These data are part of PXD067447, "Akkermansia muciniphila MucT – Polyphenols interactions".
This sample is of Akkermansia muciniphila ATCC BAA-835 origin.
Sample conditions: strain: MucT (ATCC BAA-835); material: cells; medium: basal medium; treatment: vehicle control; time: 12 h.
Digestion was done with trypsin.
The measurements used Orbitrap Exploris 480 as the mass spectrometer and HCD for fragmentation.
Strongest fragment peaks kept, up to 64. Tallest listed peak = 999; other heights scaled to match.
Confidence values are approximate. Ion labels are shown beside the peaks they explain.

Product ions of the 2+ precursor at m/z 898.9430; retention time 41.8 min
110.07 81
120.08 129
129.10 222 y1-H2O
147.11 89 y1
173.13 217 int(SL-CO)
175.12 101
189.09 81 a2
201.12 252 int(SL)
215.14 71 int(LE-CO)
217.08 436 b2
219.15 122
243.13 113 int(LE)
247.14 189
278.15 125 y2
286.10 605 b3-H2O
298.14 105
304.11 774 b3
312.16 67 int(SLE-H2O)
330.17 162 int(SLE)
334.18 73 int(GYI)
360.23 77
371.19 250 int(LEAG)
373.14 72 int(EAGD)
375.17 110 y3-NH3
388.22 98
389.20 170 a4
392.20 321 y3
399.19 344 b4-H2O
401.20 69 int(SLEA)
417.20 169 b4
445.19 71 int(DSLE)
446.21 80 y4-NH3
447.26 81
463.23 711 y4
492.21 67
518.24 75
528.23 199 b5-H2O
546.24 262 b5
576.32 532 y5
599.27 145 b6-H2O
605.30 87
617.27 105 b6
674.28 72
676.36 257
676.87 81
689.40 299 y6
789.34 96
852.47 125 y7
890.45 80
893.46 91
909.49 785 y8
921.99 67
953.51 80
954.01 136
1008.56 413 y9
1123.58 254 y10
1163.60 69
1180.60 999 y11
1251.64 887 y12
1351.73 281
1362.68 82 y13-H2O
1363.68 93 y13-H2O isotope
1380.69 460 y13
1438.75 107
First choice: TDSLEAGDVGYIIANMK (99%)
Formula: C77H125N19O28S
Matched intensity: 81%
Backbone bonds with an ion: 15 of 16
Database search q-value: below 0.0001
Protein match: Elongation factor 4 (lepA, B2UQX7)
Position in protein: 249-265
Precursor neutral mass: 1795.871 Da
Stretches of unproven order: T1-D2